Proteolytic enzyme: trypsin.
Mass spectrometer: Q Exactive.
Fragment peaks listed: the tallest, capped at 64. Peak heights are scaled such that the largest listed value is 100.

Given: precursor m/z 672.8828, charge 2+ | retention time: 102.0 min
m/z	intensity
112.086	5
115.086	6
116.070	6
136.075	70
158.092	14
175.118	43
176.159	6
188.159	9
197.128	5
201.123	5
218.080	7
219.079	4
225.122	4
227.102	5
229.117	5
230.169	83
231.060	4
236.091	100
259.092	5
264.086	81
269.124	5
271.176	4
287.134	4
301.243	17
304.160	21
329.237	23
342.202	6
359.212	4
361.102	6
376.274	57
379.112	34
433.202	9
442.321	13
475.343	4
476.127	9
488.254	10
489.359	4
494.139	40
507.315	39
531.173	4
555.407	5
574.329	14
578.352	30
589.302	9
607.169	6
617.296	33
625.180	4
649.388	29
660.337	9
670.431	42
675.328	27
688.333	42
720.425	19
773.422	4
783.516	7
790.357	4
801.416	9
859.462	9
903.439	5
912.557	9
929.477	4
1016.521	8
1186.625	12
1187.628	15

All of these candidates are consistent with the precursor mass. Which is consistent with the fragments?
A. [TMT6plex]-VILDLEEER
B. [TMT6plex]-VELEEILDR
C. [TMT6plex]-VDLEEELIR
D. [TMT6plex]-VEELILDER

Candidate A, [TMT6plex]-VILDLEEER. Ion matches (b and y): 13 for A, 3 for B, 3 for C and 4 for D.

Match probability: 99%
Identified fragments:
* 175.12 = y1
* 304.16 = y2
* 433.20 = y3
* 675.33 = y5
* 790.36 = y6
* 903.44 = y7
* 1016.52 = y8
* 329.24 = b1
* 442.32 = b2
* 555.41 = b3
* 670.43 = b4
* 783.52 = b5
* 912.56 = b6
* 158.09 = y1-17
* 287.13 = y2-17
* 301.24 = a1
* 342.20 = int. ILD
* 112.09 = immonium R-17
* 230.17 = tag ion